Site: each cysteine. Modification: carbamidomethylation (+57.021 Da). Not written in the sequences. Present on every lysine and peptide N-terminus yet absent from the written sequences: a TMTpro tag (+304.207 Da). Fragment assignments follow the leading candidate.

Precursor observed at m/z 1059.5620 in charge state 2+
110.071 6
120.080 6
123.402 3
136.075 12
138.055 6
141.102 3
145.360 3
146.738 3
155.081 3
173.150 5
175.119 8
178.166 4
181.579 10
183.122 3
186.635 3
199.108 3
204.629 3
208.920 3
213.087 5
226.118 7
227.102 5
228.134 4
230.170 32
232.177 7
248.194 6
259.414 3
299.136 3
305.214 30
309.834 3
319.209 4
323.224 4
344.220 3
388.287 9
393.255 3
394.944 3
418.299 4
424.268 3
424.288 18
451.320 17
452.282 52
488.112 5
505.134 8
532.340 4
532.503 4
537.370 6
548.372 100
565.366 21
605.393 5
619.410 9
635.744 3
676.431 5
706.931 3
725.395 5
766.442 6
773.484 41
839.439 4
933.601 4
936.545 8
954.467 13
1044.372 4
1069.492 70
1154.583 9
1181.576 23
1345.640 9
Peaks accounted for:
y1 +K: 451.320
y2 +P: 548.372
y3 +A: 619.410
y4 +G: 676.431
y5 +P: 773.484
y6 +Y: 936.545
b1 +F: 452.282
b2 +I: 565.366
b3 +C: 725.395
b4 +N: 839.439
b5 +D: 954.467
b6 +D: 1069.492
b8 +IY: 1345.640
a1: 424.288
a2: 537.370
internal PG: 155.081
internal PGA: 226.118
internal CNDD: 505.134
F immonium: 120.080
Y immonium: 136.075
cleaved tag: 305.214
Candidate sequences:
* FICNDDIYPGAPK (prob. 0.99)
Modified residues: only the fixed ones | Formula: C84[13C]14H150N18[15N]4O27S | Error: -0.9 ppm | Matched intensity: 65% | Backbone bonds with an ion: 12 of 12 | From protein: Cation-independent mannose-6-phosphate receptor (Igf2r, Q07113) | Protein positions: 1033-1045 | Species: Mus musculus | Order taken from the database: none

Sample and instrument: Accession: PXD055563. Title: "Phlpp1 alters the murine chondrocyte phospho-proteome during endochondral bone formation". This one is from Mus musculus. Recorded for this sample: material: chondrocytes; extract: total protein (unenriched); fraction: 08. Protease: trypsin. The instrument was Orbitrap Fusion Lumos.